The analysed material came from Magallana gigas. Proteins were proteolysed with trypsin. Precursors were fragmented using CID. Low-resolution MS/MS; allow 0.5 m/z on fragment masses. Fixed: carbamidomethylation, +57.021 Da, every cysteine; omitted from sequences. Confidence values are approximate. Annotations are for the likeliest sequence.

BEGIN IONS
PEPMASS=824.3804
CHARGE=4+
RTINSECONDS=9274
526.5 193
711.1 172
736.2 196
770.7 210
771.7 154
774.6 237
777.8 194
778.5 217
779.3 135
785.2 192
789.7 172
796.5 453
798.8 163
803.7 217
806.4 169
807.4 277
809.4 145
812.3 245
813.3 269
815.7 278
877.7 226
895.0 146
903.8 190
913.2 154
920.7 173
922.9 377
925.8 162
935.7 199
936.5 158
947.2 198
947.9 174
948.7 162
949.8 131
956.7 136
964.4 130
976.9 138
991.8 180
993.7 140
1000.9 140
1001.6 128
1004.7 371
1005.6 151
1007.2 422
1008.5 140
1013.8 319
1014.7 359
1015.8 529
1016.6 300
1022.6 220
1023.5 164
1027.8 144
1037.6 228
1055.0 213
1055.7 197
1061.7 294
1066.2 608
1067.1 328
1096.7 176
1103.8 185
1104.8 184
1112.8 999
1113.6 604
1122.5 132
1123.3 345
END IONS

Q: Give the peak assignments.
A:
b10^2+ 526.5
b14^2+ 770.7
y15^2+ 935.7
y8 991.8
y16^2+ 1015.8
b18^2+ 1022.6
y17^2+ 1066.2
y18^2+ 1122.5

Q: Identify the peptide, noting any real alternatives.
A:
* [+42.0106]-AAADGKHENDLTCDLCDDFLAFQEQLKK (prob. 98%)

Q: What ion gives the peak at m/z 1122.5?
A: That's y18^2+ at m/z 1122.5, in other words the last 18 residues (LTCDLCDDFLAFQEQLKK), charge 2+.